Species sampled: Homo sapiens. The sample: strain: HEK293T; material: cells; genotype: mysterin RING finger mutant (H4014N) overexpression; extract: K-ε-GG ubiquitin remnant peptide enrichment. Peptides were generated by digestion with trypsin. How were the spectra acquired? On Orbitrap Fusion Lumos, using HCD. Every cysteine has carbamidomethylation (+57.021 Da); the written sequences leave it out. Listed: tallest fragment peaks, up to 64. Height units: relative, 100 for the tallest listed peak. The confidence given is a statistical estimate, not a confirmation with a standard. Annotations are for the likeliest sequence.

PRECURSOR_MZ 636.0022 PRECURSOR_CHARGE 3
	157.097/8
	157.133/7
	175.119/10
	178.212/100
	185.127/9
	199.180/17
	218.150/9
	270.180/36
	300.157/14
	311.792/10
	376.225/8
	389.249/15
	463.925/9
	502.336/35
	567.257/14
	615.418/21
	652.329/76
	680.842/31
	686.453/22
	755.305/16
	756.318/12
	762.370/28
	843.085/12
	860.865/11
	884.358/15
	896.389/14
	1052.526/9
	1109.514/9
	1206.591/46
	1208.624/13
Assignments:
  218.15 y2 +AK
  1052.53 y8
  1206.59 y10 +PG
  652.33 y11(2+) +P
  680.84 y12(2+) +G
  762.37 y13(2+) +Y
  157.10 b2 +GV
  270.18 b3 +L
Putative peptide: GVLLYGPPGCSK[GG]TMIAK
Probability: 0.80
Lower-ranked matches: GVLLYGPPGCSKTMIAK[GG] [0.20]
Protein: ATPase family gene 2 protein homolog A (AFG2A, Q8NB90)
Taxon: Homo sapiens
Precursor neutral mass: 1904.985 Da